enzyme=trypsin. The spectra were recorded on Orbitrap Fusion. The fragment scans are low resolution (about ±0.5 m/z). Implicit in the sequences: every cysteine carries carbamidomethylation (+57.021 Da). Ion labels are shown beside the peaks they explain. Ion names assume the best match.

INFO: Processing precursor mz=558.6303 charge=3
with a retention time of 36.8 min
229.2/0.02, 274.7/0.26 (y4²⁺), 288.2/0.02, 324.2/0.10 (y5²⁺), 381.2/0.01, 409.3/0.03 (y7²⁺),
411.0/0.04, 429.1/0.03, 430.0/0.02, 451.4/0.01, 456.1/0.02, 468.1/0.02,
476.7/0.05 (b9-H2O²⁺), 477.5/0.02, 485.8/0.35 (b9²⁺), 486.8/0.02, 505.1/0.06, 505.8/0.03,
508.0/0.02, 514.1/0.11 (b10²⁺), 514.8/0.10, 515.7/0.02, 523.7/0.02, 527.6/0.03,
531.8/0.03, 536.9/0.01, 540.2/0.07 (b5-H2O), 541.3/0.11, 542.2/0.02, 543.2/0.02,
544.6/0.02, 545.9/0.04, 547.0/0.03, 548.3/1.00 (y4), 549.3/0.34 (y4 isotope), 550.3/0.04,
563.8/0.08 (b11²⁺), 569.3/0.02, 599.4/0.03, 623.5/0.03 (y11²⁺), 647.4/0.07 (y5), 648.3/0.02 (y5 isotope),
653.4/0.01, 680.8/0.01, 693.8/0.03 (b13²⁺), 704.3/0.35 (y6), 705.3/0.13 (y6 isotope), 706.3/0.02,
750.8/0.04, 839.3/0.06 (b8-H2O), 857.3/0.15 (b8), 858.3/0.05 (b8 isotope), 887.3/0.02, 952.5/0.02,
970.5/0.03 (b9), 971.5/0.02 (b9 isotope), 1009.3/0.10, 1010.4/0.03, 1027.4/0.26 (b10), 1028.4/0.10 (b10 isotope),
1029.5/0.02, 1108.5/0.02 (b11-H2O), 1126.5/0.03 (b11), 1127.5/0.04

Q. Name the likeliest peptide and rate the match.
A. EALDELDALGVPYIR - near certain

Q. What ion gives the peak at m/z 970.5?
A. The peak at m/z 970.5 belongs to b9, i.e. the first 9 residues (EALDELDAL), charge 1+.

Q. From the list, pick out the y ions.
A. y4, y5, y6, y7 and y11.

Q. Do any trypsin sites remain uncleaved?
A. No missed sites.

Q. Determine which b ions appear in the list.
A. b8, b9, b10, b11 and b13.